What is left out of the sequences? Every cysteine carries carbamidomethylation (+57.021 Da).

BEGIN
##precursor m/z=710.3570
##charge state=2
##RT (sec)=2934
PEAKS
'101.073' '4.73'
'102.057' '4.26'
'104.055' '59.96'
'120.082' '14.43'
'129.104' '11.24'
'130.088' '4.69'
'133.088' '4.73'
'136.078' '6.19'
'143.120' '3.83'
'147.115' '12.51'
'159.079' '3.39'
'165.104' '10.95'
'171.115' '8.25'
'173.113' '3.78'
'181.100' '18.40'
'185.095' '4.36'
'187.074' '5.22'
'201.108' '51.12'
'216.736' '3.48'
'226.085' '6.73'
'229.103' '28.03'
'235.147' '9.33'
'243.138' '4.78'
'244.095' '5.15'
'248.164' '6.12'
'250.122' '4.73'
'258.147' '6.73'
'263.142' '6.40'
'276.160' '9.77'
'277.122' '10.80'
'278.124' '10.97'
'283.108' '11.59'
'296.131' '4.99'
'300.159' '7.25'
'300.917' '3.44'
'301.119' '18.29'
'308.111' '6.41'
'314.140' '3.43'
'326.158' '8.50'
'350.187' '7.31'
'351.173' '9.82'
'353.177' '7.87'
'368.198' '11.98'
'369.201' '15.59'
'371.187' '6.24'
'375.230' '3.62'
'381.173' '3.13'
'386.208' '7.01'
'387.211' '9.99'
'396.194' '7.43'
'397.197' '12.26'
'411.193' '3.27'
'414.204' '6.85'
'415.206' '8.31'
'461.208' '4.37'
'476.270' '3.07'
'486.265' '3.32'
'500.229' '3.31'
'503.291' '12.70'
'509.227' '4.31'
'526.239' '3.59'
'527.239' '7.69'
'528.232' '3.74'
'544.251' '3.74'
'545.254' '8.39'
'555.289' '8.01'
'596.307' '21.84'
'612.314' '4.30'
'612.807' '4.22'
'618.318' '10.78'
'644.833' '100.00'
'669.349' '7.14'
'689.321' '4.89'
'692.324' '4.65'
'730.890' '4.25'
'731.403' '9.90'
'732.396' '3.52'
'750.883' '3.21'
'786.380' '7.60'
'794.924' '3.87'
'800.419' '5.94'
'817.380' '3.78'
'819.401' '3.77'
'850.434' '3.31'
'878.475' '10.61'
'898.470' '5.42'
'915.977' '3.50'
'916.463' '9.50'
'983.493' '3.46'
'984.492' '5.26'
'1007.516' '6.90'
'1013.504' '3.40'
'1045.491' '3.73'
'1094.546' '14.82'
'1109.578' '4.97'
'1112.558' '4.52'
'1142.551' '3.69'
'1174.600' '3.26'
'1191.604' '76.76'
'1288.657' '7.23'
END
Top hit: MPPSEFIDQVEK (confidence 99%)
Modified residues: none
Mass error: +17.1 ppm
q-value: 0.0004
Observed mass: 1418.699 Da
Stretches of unproven order: none
Labelled peaks:
101.073	Q immonium
102.057	E immonium
104.055	M immonium
120.082	F immonium
129.104	y_1-H2O
130.088	y_1-NH3
147.115	y_1
185.095	internal-PS
201.108	a_2
229.103	b_2
244.095	internal-DQ
258.147	y_2-H2O
276.160	y_2
277.122	internal-EF
314.140	internal-PSE
326.158	b_3
375.230	y_3
411.193	internal-PPSE
461.208	internal-PSEF
486.265	y_4-NH3
503.291	y_4
596.307	y_10 2+
618.318	y_5
644.833	y_11 2+
689.321	internal-PSEFID
731.403	y_6
878.475	y_7
1007.516	y_8
1045.491	b_9
1094.546	y_9
1191.604	y_10
1288.657	y_11

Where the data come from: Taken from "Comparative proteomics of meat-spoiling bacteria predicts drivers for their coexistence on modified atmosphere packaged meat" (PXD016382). The sample: material: bacterial cells; medium: meat simulation medium; time: exponential growth phase. Proteolysis: trypsin. Tandem mass spectra were obtained on Q Exactive HF-X by means of HCD fragmentation.